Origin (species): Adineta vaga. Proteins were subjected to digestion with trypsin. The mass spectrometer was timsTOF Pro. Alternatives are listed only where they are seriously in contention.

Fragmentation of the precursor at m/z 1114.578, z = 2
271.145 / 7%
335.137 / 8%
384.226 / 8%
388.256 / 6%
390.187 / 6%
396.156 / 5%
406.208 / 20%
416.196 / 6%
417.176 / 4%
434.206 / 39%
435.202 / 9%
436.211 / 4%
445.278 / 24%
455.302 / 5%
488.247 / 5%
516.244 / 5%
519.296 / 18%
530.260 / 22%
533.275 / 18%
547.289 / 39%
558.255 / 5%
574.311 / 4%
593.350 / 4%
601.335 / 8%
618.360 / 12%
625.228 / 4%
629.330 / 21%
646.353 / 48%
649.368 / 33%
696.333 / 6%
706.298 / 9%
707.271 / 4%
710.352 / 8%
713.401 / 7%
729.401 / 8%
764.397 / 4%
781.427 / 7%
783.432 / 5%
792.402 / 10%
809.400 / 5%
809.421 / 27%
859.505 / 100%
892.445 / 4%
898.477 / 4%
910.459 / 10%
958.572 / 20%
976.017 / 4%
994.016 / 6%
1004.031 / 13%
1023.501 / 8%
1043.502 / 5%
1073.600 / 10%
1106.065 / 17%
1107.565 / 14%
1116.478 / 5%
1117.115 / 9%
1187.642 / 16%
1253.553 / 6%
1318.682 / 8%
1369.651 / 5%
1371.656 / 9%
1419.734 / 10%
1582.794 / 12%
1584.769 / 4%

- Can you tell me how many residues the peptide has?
  Number of residues: 21.

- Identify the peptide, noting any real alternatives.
  YNGVIVYTMNDVPLGFGVAAK
Estimated probability: 0.98

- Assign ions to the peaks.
  b3 335.137
NGVI internal 384.226
y4 388.256
a4 406.208
b4-H2O 416.196
b4-NH3 417.176
b4 434.206
y5 445.278
a5 519.296
b5-NH3 530.260
b5 547.289
a6 618.360
b6-NH3 629.330
b6 646.353
y7 649.368
a7 781.427
b7-NH3 792.402
b7 809.421
y9 859.505
y10 958.572
y19^2+ 976.017
b9-H2O 1023.501
y11 1073.600
precursor-NH3^2+ 1106.065
y12 1187.642
b11-NH3 1253.553
y13 1318.682
b12 1369.651
y14 1419.734
y15 1582.794

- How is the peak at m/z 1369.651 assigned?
  For m/z 1369.651, the assignment is b12: the first 12 residues (YNGVIVYTMNDV), charge 1+.

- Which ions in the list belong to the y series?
  y4, y5, y7, y9, y10, y11, y12, y13, y14, y15 and y19.

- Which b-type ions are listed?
  b3, b4, b5, b6, b7 and b12.

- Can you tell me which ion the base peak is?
  What appears at m/z 859.505 is y9, namely the last 9 residues (PLGFGVAAK), charge 1+.